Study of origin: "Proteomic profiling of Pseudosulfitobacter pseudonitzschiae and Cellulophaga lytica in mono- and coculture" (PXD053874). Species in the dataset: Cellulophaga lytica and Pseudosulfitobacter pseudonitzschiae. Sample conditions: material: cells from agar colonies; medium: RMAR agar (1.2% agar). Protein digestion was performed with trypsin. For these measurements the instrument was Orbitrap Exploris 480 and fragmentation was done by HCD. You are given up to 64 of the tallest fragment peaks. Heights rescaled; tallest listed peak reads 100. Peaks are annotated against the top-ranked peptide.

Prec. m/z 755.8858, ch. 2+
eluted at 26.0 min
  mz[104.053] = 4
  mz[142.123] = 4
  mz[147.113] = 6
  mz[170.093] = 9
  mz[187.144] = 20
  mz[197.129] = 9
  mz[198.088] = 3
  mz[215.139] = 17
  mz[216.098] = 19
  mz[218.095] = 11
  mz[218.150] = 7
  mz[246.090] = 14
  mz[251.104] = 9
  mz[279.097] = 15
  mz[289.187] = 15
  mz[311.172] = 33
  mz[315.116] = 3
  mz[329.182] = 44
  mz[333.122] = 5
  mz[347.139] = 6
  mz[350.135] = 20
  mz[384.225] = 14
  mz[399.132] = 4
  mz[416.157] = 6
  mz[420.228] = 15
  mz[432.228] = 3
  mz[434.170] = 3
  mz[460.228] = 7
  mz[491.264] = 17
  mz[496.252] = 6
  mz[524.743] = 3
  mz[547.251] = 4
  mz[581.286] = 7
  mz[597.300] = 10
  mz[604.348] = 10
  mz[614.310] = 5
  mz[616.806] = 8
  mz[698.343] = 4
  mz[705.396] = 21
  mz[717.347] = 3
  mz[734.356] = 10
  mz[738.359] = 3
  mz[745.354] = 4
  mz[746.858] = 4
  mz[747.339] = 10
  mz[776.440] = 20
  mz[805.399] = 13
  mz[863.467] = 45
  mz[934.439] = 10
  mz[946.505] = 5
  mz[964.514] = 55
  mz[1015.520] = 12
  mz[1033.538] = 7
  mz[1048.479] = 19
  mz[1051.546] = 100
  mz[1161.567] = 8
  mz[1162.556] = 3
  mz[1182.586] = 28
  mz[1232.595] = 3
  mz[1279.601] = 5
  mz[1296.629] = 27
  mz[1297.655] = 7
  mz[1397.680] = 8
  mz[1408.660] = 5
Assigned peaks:
147.113 y(1) +K
218.150 y(2) +A
289.187 y(3) +A
420.228 y(4) +M
491.264 y(5) +A
604.348 y(6) +L
705.396 y(7) +T
776.440 y(8) +A
863.467 y(9) +S
964.514 y(10) +T
1051.546 y(11) +S
1182.586 y(12) +M
1296.629 y(13) +N
1397.680 y(14) +T
215.139 b(2) +IT
329.182 b(3) +N
547.251 b(5) +MS
946.505 y(10)-H2O
1033.538 y(11)-H2O
1279.601 y(13)-NH3
197.129 b(2)-H2O
311.172 b(3)-H2O
187.144 a(2)
198.088 int(TN-H2O)
216.098 int(TN)
218.095 int(NM-CO)
246.090 int(NM)
333.122 int(NMS)
347.139 int(TNM)
434.170 int(TNMS)
104.053 imm(M)
Peptide call: ITNMSTSATLAMAAK - high
Elemental formula: C62H111N17O22S2; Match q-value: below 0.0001; From protein: Aminotransferase (Celly_0638, F0RB71); Observed mass: 1509.757 Da